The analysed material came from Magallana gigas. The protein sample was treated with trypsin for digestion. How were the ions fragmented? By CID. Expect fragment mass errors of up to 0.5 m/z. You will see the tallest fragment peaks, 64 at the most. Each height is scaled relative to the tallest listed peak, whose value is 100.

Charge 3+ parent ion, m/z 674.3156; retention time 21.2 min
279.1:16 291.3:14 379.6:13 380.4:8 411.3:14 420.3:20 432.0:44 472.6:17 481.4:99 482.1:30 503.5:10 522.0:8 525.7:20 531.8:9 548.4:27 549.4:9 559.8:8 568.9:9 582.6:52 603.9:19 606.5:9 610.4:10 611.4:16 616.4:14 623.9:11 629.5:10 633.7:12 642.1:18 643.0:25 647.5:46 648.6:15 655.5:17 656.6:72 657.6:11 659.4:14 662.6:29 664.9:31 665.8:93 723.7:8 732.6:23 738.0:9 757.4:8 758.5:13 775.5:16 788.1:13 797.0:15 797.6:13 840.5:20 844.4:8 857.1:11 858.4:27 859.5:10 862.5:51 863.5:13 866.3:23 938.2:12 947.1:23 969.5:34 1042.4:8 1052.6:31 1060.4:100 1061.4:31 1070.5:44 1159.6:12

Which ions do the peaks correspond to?
291.3 [y3+ +GSK], 420.3 [y4+ +E], 548.4 [y5+ +K], 647.5 [y6+ +V], 775.5 [y7+ +Q], 862.5 [y8+ +S], 432.0 [y8++], 481.4 [y9++ +V], 582.6 [y11++ +SD], 732.6 [y14++ +KGD], 797.0 [y15++ +E], 858.4 [b8+], 1060.4 [b10+ +SD], 1159.6 [b11+ +V], 623.9 [b12++ +S], 866.3 [b16++], 938.2 [b18++ +GS], 758.5 [y7-NH3+], 522.0 [b10-H2O++], 549.4 [y5+ isotope], 648.6 [y6+ isotope], 859.5 [b8+ isotope], 863.5 [y8+ isotope], 1061.4 [b10+ isotope]

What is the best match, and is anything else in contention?
(-17.03)-QTSEEKGDSDVSQVKEGSK
How sure: firm, 99%